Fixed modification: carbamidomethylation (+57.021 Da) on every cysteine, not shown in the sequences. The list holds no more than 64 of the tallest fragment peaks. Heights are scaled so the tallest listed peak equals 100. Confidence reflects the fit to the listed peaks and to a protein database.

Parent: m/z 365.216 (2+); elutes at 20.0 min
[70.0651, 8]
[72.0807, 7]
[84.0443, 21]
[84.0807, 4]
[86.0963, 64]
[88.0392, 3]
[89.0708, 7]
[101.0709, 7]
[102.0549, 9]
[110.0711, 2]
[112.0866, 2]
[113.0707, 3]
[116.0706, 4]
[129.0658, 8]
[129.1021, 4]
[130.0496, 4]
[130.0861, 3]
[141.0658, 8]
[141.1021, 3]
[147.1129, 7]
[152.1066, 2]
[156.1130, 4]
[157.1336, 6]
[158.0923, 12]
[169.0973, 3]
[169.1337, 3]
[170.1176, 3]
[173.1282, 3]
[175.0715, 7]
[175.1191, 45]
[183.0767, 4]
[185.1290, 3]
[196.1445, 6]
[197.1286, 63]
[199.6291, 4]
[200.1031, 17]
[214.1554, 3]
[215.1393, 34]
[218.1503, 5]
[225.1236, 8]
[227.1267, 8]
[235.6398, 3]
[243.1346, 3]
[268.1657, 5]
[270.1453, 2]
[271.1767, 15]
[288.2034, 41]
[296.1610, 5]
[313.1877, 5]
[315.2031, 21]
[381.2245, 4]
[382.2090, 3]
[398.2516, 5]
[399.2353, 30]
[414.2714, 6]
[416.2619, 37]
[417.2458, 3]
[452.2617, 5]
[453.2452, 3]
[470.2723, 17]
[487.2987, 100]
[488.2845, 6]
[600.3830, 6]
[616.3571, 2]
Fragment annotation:
175.1191 → y1 +R
288.2034 → y2 +L
417.2458 → y3 +E
488.2845 → y4 +A
185.1290 → b2 +AL
313.1877 → b4 +GA
158.0923 → y1-NH3
271.1767 → y2-NH3
399.2353 → y3-H2O
470.2723 → y4-H2O
235.6398 → y4-H2O++
157.1336 → a2
214.1554 → a3
84.0443 → imm E-H2O
86.0963 → imm L/I
102.0549 → imm E
112.0866 → imm R-NH3
Sequences that fit:
1. ALGAELR (85%)
2. ELAAGLR (10%)
The evidence is split between these peptides.
Molecular formula: C31H56N10O10
Explained intensity: 38%
Bond coverage: 5 of 6
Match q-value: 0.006
Order not shown by the fragments: A1-L2

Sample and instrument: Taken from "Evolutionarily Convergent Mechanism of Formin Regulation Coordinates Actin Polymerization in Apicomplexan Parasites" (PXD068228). Species: Toxoplasma gondii ME49. Enzyme: trypsin. MS/MS acquired on Orbitrap Eclipse.